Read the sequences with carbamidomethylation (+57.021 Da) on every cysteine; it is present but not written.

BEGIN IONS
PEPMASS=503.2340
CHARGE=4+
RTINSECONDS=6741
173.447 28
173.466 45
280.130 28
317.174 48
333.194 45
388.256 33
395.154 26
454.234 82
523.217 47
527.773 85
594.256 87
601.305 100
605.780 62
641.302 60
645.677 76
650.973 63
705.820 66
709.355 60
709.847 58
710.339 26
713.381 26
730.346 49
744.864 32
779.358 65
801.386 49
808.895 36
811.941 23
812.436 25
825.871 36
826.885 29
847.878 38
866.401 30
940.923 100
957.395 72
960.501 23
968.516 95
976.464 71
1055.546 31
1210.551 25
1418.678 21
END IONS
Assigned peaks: 333.194 (y2); 317.174 (z2); 454.234 (z3); 601.305 (z4); 730.346 (z5); 801.386 (z6); 527.773 (z8 2+); 709.355 (z11 2+); 744.864 (z12 2+); 808.895 (z13 2+); 866.401 (z14 2+); 280.130 (c2); 395.154 (c3); 523.217 (c4); 594.256 (c5); 957.395 (c8); 1210.551 (c10); 605.780 (c10 2+); 641.302 (c11 2+); 705.820 (c12 2+); 779.358 (c13 2+); 847.878 (c14 2+); 940.923 (c15 2+); 1055.546 (z8+H)
Shortlist: {"DFDQADTFRPAEFHWK": "99%"}
Modifications: none
Formula: C93H124N24O27
Calculated monoisotopic mass: 2008.9068 Da
Error: +0.1 ppm
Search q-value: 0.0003
From protein: Calsyntenin-2 (Clstn2, Q9ER65)
Protein positions: 432-447
Organism: Mus musculus
Neutral mass: 2008.907 Da
Order not fixed by the main ion series: D1-F2, D6-F8, R9-P10

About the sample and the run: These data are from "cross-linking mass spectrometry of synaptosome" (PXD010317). organism=Mus musculus. The sample: run type: fraction series; strain: C57BL/6; material: cerebellum; extract: synaptosome fraction; treatment: DSSO cross-linking; fraction: SCX fraction 19. The proteins were cleaved with trypsin. The fragmentation method was ETD, and the measurements were made on LTQ Orbitrap Elite.